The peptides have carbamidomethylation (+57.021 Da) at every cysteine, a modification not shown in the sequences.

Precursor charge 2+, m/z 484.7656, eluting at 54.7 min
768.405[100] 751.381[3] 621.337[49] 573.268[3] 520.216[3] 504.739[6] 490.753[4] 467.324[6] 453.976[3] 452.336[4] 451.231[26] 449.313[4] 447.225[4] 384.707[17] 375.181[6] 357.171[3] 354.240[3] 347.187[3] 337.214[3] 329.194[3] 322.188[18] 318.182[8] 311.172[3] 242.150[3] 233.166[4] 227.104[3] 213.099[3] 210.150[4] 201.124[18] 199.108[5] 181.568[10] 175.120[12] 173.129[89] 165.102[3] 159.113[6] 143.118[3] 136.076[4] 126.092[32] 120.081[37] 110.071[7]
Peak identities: 175.12 y1 +R | 322.19 y2 +F | 451.23 y3 +E | 621.34 y4 +K[Acetyl] | 311.17 y4++ | 768.41 y5 +F | 384.71 y5++ | 201.12 b2 +SL | 751.38 y5-NH3 | 173.13 a2 | 318.18 internal FK[Acetyl] | 447.23 internal FK[Acetyl]E | 120.08 imm F | 126.09 imm K(ac)-NH3 | 143.12 imm K(ac)
Putative IDs:
1) SLFK[Acetyl]EFR 0.99
Modified residues: acetylation on K4; Formula: C46H69N11O12; Bond coverage: 5 of 6; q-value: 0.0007; From protein: Autophagy-related protein 21 (ATG21, Q02887); Taxon: Saccharomyces cerevisiae; Observed mass: 967.517 Da

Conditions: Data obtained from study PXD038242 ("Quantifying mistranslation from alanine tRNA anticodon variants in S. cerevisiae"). Organism of origin: Saccharomyces cerevisiae. Experimental condition: material: cells; medium: medium lacking leucine and uracil. Cleaved with trypsin. Acquired on Orbitrap Eclipse with HCD.